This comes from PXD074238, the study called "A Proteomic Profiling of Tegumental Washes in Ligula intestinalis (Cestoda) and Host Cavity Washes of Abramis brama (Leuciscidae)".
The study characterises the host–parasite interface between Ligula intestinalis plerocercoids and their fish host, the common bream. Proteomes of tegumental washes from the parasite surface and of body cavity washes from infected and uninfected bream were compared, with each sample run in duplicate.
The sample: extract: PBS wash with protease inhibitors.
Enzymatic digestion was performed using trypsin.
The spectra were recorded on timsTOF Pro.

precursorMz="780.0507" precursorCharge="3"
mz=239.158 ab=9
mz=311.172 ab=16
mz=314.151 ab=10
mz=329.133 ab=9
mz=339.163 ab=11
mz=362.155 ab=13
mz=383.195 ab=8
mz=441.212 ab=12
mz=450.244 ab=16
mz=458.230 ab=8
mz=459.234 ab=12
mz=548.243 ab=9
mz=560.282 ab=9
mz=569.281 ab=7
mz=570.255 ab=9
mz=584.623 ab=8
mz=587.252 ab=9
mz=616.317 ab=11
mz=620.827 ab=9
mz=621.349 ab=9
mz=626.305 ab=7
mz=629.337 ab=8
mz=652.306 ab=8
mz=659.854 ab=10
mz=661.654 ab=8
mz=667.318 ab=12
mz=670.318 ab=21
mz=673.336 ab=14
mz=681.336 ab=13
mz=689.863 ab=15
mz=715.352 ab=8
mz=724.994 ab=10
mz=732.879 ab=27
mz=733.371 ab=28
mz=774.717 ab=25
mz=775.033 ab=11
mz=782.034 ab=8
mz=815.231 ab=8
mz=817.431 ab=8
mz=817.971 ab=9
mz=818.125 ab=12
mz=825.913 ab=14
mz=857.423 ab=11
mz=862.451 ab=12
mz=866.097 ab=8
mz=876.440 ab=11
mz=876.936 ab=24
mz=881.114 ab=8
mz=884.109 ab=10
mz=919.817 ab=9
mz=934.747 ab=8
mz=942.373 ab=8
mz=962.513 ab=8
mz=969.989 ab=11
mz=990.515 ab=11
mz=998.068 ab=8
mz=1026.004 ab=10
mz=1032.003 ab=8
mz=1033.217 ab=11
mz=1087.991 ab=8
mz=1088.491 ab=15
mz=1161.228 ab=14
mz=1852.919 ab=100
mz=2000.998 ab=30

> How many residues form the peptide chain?
The peptide is 19 residues long.

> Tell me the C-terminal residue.
R = arginine.

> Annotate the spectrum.
450.244	y3 +QFR
862.451	y7
990.515	y8 +Q
620.827	y10^2 +HL
732.879	y12^2 +SH
825.913	y13^2 +W
876.440	y14^2 +T
1852.919	y15 +T
339.163	b3 +[-17.0265]-QNL
570.255	b5-NH3
670.318	b6-H2O
311.172	a3
362.155	int. SHH

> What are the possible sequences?
1) [-17.0265]-QNLFTTWSHHLQQANVQFR, confident

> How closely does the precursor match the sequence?
m/z calculated: 780.0540. Resulting error: -4.3 ppm.

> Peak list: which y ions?
y3, y7, y8, y10, y12, y13, y14 and y15.